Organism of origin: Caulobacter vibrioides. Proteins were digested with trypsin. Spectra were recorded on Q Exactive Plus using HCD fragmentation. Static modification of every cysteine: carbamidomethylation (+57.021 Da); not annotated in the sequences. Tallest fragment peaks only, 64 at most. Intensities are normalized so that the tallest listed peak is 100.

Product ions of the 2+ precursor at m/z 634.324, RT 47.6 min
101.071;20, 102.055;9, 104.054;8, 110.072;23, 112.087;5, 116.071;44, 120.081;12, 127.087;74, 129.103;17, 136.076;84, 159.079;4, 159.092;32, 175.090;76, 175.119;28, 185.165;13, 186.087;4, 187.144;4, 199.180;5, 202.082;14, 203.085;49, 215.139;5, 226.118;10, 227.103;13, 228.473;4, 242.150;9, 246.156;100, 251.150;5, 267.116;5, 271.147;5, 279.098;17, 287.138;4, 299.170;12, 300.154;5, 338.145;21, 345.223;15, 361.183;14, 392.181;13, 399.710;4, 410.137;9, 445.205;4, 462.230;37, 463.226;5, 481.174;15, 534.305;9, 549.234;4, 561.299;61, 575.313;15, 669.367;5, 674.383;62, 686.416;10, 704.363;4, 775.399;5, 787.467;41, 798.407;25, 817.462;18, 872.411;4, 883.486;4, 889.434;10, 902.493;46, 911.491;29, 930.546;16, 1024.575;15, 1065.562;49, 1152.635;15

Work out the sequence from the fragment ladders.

The precursor's neutral mass is 1266.633 Da, given m/z 634.324 and charge 2+.

The y ladder begins at 19.018 (water plus a proton) and is read from the C-terminus:
y1 175.119: +156.101 = R
y2 246.156: +71.037 = A
y3 361.183: +115.027 = D
y4 462.230: +101.047 = T
y5 561.299: +99.069 = V
y6 674.383: +113.084 = L/I
y7 787.467: +113.084 = L/I
y8 902.493: +115.026 = D
y9 1065.562: +163.069 = Y
Beyond the last y ion, up to the whole peptide (MH+): 202.08 = a gap (could be A + M, or D + S, or T + T, in either order)

Series: b; read from: N-terminus; start: a proton (1.007):
b2 203.085: +202.078 = a gap (could be A + M, or D + S, or T + T, in either order)
b4 481.174: +278.089 = a gap (could be D + Y, or F + M, or M + M(+15.99), in either order)

That gives <202.078>YDLLVTDAR; these steps do not settle the rest. Any L could be I.

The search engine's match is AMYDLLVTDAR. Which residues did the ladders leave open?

- AM: calculated 202.078, observed 202.078
Calculated mass 1266.628 Da; observed 1266.633 Da.

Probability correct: 99%
Assignments: 246.156 -> y2+, 136.076 -> immonium Y, 175.090 -> a2+, 674.383 -> y6+, 561.299 -> y5+, 1065.562 -> y9+, 203.085 -> b2+, 902.493 -> y8+, 787.467 -> y7+, 462.230 -> y4+, 175.119 -> y1+, 279.098 -> YD internal, 481.174 -> b4+, 361.183 -> y3+, 392.181 -> YDL internal, 410.137 -> MYD internal, 104.054 -> immonium M, 112.087 -> immonium R-NH3, 445.205 -> y4-NH3+
Looks chimeric with: RAQALEELLQP/2 at m/z 634.35, with 116.071 -> y1+, 669.367 -> b6+, 798.407 -> b7+, 911.491 -> b8+, 1024.575 -> b9+, 1152.635 -> b10+